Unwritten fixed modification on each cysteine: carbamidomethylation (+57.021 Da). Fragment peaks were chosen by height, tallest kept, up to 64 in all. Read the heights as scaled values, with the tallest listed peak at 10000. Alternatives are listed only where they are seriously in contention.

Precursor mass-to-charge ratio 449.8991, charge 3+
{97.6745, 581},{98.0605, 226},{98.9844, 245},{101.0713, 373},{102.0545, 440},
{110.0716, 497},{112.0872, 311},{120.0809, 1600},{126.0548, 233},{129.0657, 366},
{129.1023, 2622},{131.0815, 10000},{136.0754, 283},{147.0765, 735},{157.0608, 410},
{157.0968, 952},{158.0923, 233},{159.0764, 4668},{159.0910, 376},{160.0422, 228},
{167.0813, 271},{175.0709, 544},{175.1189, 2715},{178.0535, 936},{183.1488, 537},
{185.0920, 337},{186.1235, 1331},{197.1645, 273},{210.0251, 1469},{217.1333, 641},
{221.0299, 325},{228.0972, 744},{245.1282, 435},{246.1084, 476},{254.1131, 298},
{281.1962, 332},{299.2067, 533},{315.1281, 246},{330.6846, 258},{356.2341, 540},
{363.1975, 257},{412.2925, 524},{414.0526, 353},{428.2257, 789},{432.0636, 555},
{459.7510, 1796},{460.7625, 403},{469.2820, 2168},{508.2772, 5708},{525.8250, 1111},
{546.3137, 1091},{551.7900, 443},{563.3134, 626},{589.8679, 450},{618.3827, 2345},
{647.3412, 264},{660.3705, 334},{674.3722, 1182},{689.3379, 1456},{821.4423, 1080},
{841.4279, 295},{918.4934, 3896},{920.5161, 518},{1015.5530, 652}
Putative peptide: SASSPPFQGWKR
Confidence: 99%
Modified residues: none
Formula: C61H90N18O17
Mass error: +1.7 ppm
Explained intensity: 63%
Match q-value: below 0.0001
Organism: Leishmania tarentolae
Ion assignments: 131.0815 -> a(2) | 508.2772 -> y(8)^2 | 159.0764 -> b(2) | 918.4934 -> y(7) | 175.1189 -> y(1) | 459.7510 -> y(7)^2 | 120.0809 -> immonium F | 674.3722 -> y(5) | 546.3137 -> y(4) | 821.4423 -> y(6) | 157.0968 -> internal-SP-CO | 228.0972 -> b(3)-H2O | 147.0765 -> internal-SS-CO | 1015.5530 -> y(8) | 217.1333 -> internal-PF-CO | 175.0709 -> internal-SS | 246.1084 -> b(3) | 551.7900 -> y(9)^2 | 245.1282 -> internal-PF | 157.0608 -> internal-SS-H2O | 159.0910 -> immonium W | 101.0713 -> immonium Q | 185.0920 -> internal-SP | 112.0872 -> immonium R-NH3 | 167.0813 -> internal-SP-H2O | 315.1281 -> b(4)-H2O | 158.0923 -> y(1)-NH3
Apparently also in the isolation window: RVGDFGGPISTSR [z=3] - 363.1975 -> y(3) | 428.2257 -> b(4) | 563.3134 -> y(5) | 660.3705 -> y(6) | 689.3379 -> b(7)

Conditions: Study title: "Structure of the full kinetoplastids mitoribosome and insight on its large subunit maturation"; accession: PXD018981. Species listed for the study: Leishmania tarentolae and Trypanosoma cruzi cruzi. Cleavage enzyme: trypsin. Tandem mass spectra were obtained on Q Exactive by means of HCD fragmentation.